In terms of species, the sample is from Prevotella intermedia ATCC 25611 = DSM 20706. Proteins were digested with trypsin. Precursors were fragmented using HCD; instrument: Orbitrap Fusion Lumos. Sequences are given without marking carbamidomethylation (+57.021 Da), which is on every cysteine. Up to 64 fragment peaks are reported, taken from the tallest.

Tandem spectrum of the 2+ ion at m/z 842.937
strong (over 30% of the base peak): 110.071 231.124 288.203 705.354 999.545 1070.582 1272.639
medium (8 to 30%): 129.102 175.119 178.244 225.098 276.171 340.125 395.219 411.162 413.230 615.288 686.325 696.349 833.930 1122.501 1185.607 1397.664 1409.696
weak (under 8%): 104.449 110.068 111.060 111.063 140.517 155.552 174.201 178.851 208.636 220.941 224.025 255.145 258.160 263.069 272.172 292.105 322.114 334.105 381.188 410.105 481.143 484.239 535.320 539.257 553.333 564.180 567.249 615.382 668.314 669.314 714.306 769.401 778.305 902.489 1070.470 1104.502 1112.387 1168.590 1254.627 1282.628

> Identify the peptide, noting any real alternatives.
1. FKHSDAPSAEVIDLR	confident

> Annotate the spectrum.
y1 +R at 175.12, y2 +L at 288.20, y5 +VID at 615.38, y8 +SAE at 902.49, y9 +P at 999.55, y10 +A at 1070.58, y11 +D at 1185.61, y12 +S at 1272.64, y13 +H at 1409.70, y13++ at 705.35, y14++ +K at 769.40, b2 +FK at 276.17, b3 +H at 413.23, b5 +SD at 615.29, b6 +A at 686.33, b12 at 1282.63, b13 +D at 1397.66, y11-NH3 at 1168.59, y12-H2O at 1254.63, y13-H2O++ at 696.35, b2-H2O at 258.16, b3-H2O at 395.22, b6-H2O at 668.31, p-H2O++ at 833.93, internal HS at 225.10, internal HSD-H2O at 322.11, internal HSD at 340.13, internal HSDA at 411.16, internal PSAEV at 484.24, immonium H at 110.07

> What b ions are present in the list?
b2, b3, b5, b6, b12 and b13.

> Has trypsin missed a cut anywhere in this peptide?
1, after K2.

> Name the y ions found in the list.
y1, y2, y5, y8, y9, y10, y11, y12, y13 and y14.